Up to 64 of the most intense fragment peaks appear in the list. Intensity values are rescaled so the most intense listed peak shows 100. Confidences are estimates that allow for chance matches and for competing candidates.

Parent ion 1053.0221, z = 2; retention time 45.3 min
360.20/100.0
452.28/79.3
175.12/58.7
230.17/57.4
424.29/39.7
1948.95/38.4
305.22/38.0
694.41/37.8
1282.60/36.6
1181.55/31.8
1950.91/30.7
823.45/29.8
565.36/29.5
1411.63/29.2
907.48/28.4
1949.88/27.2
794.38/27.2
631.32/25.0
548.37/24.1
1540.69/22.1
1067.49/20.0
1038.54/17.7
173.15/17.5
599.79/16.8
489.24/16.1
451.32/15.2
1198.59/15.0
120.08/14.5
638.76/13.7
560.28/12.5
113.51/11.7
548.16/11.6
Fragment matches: y1 (175.12), y3 (360.20), y4 (489.24), y5 (560.28), y6 (631.32), y7 (794.38), y8 (907.48), y9 (1067.49), y10 (1181.55), y11 (1282.60), y12 (1411.63), y13 (1540.69), b1 (452.28), b2 (565.36), b3 (694.41), b4 (823.45), b6 (1038.54), b7 (1198.59), a1 (424.29), immonium F (120.08), cleaved tag (305.22)
Possible sequences:
1) [TMTpro]-FLEETNC[Carbamidomethyl]LYAAEGQR - 99%
PTMs: a TMTpro tag on the N-terminus and carbamidomethylation on C7 | Matched intensity: 73% | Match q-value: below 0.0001 | Observed mass: 2104.030 Da

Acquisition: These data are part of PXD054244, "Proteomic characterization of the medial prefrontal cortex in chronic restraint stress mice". Sample organism: Mus musculus. Experimental condition: material: medial prefrontal cortex. The peptides come from proteins digested with trypsin. Source instrument: Orbitrap Fusion Lumos.